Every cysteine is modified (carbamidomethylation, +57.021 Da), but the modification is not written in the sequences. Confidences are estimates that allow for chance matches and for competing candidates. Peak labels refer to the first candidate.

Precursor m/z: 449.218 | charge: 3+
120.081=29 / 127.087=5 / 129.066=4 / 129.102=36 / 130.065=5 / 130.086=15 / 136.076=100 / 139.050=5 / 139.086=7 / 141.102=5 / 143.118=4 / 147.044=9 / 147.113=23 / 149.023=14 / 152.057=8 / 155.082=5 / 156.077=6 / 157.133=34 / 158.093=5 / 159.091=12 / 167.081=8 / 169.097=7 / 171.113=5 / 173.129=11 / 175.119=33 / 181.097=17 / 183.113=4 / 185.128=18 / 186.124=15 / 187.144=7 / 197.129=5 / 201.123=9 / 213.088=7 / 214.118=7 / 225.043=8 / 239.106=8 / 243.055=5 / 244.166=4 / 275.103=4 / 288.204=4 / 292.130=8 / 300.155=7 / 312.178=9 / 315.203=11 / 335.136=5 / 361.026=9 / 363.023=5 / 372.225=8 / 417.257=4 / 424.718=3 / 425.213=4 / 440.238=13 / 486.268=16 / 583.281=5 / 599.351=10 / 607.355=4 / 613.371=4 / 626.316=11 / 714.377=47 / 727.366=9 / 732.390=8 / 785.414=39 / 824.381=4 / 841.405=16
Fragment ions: 175.119: y1 +R; 312.178: y2 +H; 440.238: y3 +Q; 626.316: y4 +W; 727.366: y5 +T; 841.405: y6 +N; 292.130: b2 +YQ; 158.093: y1-NH3; 824.381: y6-NH3; 583.281: y9-NH3++; 275.103: b2-NH3; 136.076: imm Y; 159.091: imm W
What it could be:
  YQNVNTWQHR 0.99
Modified residues: none
Molecular formula: C59H84N20O17
Calculated monoisotopic mass: 1344.6323 Da
Bonds covered: 7 of 9
From protein: Protein O-mannose kinase (POMK, Q9H5K3)
Residues: 169-178
Measured neutral mass: 1344.632 Da
Order not shown by the fragments: Y1-Q2, N3-V4
Likely interfering peptide: LADINGPAK (2+, m/z 449.75): 147.113: y1; 185.128: b2; 300.155: b3; 315.203: y3; 372.225: y4; 486.268: y5; 599.351: y6; 714.377: y7; 785.414: y8

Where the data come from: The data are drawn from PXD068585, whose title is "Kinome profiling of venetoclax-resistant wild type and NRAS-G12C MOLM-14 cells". The sample derives from Homo sapiens. Sample details: strain: MOLM-14; material: cells; genotype: NRAS G12C; extract: multiplexed kinase inhibitor bead enrichment. enzyme=trypsin. The peptide ions were fragmented by HCD; the mass spectrometer was Q Exactive HF.